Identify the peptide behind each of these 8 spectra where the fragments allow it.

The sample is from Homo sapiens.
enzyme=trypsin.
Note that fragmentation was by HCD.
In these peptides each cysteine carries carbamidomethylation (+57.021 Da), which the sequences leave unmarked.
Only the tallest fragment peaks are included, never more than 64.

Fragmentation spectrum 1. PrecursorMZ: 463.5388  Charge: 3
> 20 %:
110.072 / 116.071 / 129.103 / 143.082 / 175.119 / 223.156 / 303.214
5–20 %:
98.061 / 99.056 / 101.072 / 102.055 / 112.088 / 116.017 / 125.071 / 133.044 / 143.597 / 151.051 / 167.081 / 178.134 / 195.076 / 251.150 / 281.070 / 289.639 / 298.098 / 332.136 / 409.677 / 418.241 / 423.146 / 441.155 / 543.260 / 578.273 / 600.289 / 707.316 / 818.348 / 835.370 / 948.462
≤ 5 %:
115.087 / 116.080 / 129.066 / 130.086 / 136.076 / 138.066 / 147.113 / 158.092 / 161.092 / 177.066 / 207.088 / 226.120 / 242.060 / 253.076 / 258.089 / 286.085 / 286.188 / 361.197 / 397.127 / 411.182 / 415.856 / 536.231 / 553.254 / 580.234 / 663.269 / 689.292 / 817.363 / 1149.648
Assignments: 101.072 Q immonium | 102.055 E immonium | 110.072 H immonium | 112.088 R-NH3 immonium | 116.071 a1 | 133.044 C(cam) immonium | 143.597 y2-NH3++ | 158.092 y1-NH3 | 175.119 y1 | 223.156 HI-CO internal | 251.150 HI internal | 286.085 b2-H2O | 286.188 y2-NH3 | 289.639 y4++ | 298.098 CH internal | 303.214 y2 | 409.677 y6-NH3++ | 411.182 CHI internal | 415.856 y9+++ | 418.241 y3 | 423.146 b3-H2O | 441.155 b3 | 536.231 b4-H2O | 543.260 y8++ | 578.273 y4 | 707.316 y5 | 817.363 y6-H2O | 818.348 y6-NH3 | 835.370 y6 | 948.462 y7
Proposed sequence: [Acetyl]-TCHIQECDKR
Assignment confidence: 99%
Modifications: acetylation on the N-terminus; Formula: C54H89N19O20S2; Error: -1.9 ppm

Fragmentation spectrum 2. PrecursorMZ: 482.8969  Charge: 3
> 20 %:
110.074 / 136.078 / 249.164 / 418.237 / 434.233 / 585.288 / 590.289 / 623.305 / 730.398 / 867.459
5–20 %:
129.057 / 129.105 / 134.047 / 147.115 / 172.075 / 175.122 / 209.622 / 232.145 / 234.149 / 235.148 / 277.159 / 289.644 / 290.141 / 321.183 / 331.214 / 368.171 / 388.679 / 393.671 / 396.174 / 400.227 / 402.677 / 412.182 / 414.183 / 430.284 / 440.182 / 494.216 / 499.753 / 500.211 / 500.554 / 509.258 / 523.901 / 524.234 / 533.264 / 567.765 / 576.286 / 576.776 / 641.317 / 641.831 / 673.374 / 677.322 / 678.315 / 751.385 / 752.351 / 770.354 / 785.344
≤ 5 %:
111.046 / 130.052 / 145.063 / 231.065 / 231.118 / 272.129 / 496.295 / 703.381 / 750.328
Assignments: 110.074 H immonium | 136.078 Y immonium | 172.075 GN internal | 175.122 y1 | 232.145 y2 | 249.164 a2 | 277.159 b2 | 331.214 y3 | 430.284 y4 | 434.233 y8++ | 440.182 GNMH internal | 499.753 y9++ | 500.211 b9-NH3++ | 576.286 y11-H2O++ | 576.776 y11-NH3++ | 585.288 y11++ | 641.831 y12++ | 673.374 y6 | 730.398 y7 | 867.459 y8
Proposed sequence: YIGNMHGNEVVGR via the M+1 peak
Assignment confidence: 90%
Modifications: none; Formula: C61H96N20O19S

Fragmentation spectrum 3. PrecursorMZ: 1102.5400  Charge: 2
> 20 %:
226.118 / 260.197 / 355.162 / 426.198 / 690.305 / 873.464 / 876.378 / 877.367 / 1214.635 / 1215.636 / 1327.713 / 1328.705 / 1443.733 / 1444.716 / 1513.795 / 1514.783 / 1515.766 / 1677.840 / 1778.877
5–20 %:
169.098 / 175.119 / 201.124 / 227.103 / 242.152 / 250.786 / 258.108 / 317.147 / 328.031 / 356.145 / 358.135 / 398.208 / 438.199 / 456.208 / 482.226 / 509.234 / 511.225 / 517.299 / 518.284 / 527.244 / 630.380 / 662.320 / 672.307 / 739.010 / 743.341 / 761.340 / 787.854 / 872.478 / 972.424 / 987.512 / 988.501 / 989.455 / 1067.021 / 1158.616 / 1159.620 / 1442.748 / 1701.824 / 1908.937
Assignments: 169.098 b2 | 226.118 PQ internal | 242.152 QI internal | 258.108 QE internal | 260.197 y2 | 355.162 PQE internal | 426.198 b4 | 456.208 PQET internal | 509.234 b5-H2O | 517.299 y4 | 527.244 b5 | 630.380 y5 | 672.307 b6-H2O | 690.305 b6 | 743.341 b7-H2O | 761.340 b7 | 873.464 y7 | 876.378 b8 | 972.424 b9-NH3 | 988.501 y8 | 989.455 b9 | 1067.021 y19++ | 1158.616 y10 | 1159.620 y10 isotope | 1215.636 y11 | 1328.705 y12 | 1443.733 y13 | 1514.783 y14 | 1677.840 y15 | 1778.877 y16
Proposed sequence: APQETYADIGGLDN[Deamidated]QIQEIK
Assignment confidence: 55%
Competing matches: APQETYADIGGLDNQ[Deamidated]IQEIK (40%)
Positional isomers that this scan does not fully resolve.

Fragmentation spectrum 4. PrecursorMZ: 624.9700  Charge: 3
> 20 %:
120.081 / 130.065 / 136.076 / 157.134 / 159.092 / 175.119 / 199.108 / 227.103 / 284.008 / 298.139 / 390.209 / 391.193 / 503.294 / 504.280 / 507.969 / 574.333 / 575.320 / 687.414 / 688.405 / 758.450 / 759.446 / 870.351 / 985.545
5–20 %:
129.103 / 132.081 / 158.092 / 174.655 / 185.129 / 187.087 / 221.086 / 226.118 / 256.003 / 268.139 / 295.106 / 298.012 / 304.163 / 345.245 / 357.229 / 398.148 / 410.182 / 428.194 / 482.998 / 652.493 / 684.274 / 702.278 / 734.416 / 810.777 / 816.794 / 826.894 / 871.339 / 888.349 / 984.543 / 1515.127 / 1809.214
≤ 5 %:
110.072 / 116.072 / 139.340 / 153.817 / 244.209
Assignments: 158.092 a2 | 159.092 W immonium | 175.119 y1 | 298.139 PEA internal | 304.163 y2 | 391.193 y3 | 504.280 y4 | 575.320 y5 | 684.274 b7-H2O | 688.405 y6 | 702.278 b7 | 759.446 y7 | 870.351 b8-H2O | 871.339 b8-NH3 | 888.349 b8 | 985.545 y9
Proposed sequence: QGTWGGDWPEALAISQ[Deamidated]R
Assignment confidence: 90%
Competing matches: QGTWGGDWPEALAISQR via the M+1 peak (10%)
The 1 Da shift has two readings: isotope or deamidation.
Modifications: deamidation on Q16; Formula: C83H121N23O27; Error: +4.2 ppm

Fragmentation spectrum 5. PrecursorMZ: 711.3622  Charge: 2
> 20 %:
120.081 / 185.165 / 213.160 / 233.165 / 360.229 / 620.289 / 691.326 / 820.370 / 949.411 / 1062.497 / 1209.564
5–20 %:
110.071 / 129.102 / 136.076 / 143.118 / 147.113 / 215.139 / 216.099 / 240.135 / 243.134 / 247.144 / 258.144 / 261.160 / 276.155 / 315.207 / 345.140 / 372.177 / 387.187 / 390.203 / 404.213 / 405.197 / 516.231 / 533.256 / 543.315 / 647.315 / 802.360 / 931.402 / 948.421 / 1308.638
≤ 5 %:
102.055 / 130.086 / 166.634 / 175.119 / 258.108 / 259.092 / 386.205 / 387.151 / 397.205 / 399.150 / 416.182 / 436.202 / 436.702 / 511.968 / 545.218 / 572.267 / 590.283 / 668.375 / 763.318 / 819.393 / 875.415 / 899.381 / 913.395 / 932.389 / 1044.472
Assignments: 102.055 E immonium | 120.081 F immonium | 129.102 y1-H2O | 130.086 y1-NH3 | 147.113 y1 | 185.165 a2 | 213.160 b2 | 215.139 LE-CO internal | 233.165 FL-CO internal | 243.134 LE internal | 247.144 VF internal | 258.108 Q[Deamidated]Q internal | 258.144 y2-H2O | 259.092 EE internal | 261.160 FL internal | 276.155 y2 | 345.140 SQ[Deamidated]Q internal | 360.229 b3 | 372.177 LEE internal | 386.205 y3-H2O | 387.151 Q[Deamidated]QE internal | 387.187 y3-NH3 | 390.203 FLE internal | 404.213 y3 | 516.231 y4-NH3 | 533.256 y4 | 620.289 y5 | 691.326 y6 | 802.360 y7-H2O | 820.370 y7 | 931.402 y8-H2O | 932.389 y8-NH3 | 949.411 y8 | 1062.497 y9 | 1209.564 y10 | 1308.638 y11
Proposed sequence: IVFLEEASQ[Deamidated]QEK
Assignment confidence: 70%
Competing matches: IVFLEEASQQ[Deamidated]EK (30%)
Positional isomers that this scan does not fully resolve.

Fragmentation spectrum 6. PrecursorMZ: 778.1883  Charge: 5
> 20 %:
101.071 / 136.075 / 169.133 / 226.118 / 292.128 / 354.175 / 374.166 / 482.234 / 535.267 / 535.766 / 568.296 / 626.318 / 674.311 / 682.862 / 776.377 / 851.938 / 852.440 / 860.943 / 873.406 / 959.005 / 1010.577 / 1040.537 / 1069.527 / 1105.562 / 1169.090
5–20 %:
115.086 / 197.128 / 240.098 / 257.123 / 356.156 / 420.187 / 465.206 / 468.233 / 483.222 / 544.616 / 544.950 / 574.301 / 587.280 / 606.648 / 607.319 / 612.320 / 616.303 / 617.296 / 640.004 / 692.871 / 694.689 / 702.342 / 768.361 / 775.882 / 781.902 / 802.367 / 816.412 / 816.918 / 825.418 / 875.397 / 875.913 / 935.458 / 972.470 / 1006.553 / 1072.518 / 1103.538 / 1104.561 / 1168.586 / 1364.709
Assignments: 101.071 Q immonium | 136.075 Y immonium | 169.133 PV-CO internal | 197.128 PV internal | 226.118 QP internal | 257.123 QQ internal | 292.128 YQ internal | 354.175 QQP internal | 482.234 QQQP internal | 535.267 y10++ | 535.766 y10++ isotope | 574.301 b15+++ | 587.280 y5 | 606.648 b16+++ | 607.319 b5-NH3 | 626.318 b10++ | 674.311 y6 | 682.862 b11++ | 775.882 y14++ | 781.902 b13++ | 802.367 y7 | 816.412 b14-H2O++ | 816.918 b14-NH3++ | 825.418 b14++ | 851.938 b15-H2O++ | 852.440 b15-NH3++ | 860.943 b15++ | 873.406 y8 | 959.005 b17++ | 972.470 y9 | 1040.537 b18++ | 1069.527 y10 | 1104.561 b19++ | 1169.090 b20++ | 1364.709 b11
Proposed sequence: RPLEQQQPHHIPTSAPVYQQ[Deamidated]PQQQPVAQSYGGYK
Assignment confidence: 25%
Competing matches: RPLEQQQPHHIPTSAPVYQQPQQ[Deamidated]QPVAQSYGGYK (20%); RPLEQQQPHHIPTSAPVYQQPQ[Deamidated]QQPVAQSYGGYK (20%); RPLEQQQPHHIPTSAPVYQQPQQQ[Deamidated]PVAQSYGGYK (15%); something else (20%)
Positional isomers that this scan does not fully resolve.

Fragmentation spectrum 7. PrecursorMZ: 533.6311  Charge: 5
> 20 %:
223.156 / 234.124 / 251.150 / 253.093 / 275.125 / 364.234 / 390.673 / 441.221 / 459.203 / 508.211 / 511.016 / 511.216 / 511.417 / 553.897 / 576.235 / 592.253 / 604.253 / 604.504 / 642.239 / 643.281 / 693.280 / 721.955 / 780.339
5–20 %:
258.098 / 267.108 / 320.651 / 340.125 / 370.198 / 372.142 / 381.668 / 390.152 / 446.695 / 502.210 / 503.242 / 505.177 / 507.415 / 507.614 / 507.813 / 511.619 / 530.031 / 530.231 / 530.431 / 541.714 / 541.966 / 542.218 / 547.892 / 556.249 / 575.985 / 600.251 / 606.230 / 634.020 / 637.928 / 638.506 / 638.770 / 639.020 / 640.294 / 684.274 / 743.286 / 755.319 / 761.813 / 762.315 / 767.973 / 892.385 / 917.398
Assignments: 223.156 a2 | 251.150 b2 | 253.093 HD internal | 267.108 HE internal | 275.125 HH internal | 340.125 HSD internal | 364.234 b3 | 381.668 y6-H2O++ | 390.152 HHD internal | 390.673 y6++ | 441.221 y3 | 459.203 y7++ | 503.242 b8++ | 505.177 HDHD internal | 508.211 y12+++ | 511.016 y20^5 | 511.216 y20^5 isotope | 511.417 y20^5 2nd isotope | 511.619 y20^5 3rd isotope | 530.031 parent-H2O^5 | 530.231 parent-NH3^5 | 530.431 parent-NH3^5 isotope | 553.897 y13+++ | 556.249 y4 | 592.253 y9++ | 637.928 y15+++ | 640.294 b10++ | 643.281 y5 | 684.274 y11-H2O++ | 693.280 y11++ | 721.955 y17+++ | 761.813 y12++ | 762.315 y12++ isotope | 780.339 y6 | 917.398 y7
Proposed sequence: IHIHHDHDHHSDHEHHSDHER
Assignment confidence: 99%
Modifications: none; Formula: C110H150N44O36; Error: -2.6 ppm

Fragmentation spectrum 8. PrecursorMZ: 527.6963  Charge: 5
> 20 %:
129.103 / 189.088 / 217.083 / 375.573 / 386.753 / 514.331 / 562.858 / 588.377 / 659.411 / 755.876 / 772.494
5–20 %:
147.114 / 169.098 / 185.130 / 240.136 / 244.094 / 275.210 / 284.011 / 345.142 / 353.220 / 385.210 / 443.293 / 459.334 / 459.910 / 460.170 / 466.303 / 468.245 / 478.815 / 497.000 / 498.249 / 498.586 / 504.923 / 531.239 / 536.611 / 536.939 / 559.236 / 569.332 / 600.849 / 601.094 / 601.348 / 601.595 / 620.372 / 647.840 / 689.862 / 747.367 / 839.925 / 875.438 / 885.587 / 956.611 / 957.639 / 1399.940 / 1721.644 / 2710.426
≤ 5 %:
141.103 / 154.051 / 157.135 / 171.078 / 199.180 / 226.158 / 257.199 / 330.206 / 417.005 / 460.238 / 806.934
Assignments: 129.103 y1-H2O | 141.103 PA-CO internal | 147.114 y1 | 157.135 AL-CO internal | 169.098 PA internal | 185.130 AL internal | 189.088 a2 | 217.083 b2 | 226.158 KP internal | 240.136 PAA internal | 244.094 QD internal | 257.199 y2-H2O | 275.210 y2 | 330.206 y6++ | 345.142 b3 | 353.220 PAAL internal | 375.573 y11+++ | 385.210 IAEA internal | 386.753 y7++ | 443.293 y8++ | 459.334 y4 | 460.170 b4 | 466.303 PAALI internal | 478.815 y9++ | 514.331 y10++ | 536.611 b15+++ | 559.236 b5 | 562.858 y11++ | 588.377 y5 | 620.372 y12++ | 647.840 b12++ | 659.411 y6 | 689.862 b13-NH3++ | 747.367 b14-NH3++ | 755.876 b14++ | 772.494 y7 | 839.925 b16++ | 875.438 b17++ | 885.587 y8 | 956.611 y9
Proposed sequence: SEQDVKPKPVDATDPAALIAEALKK
Assignment confidence: 99%
Modifications: none; Formula: C116H196N30O39; Error: +6.6 ppm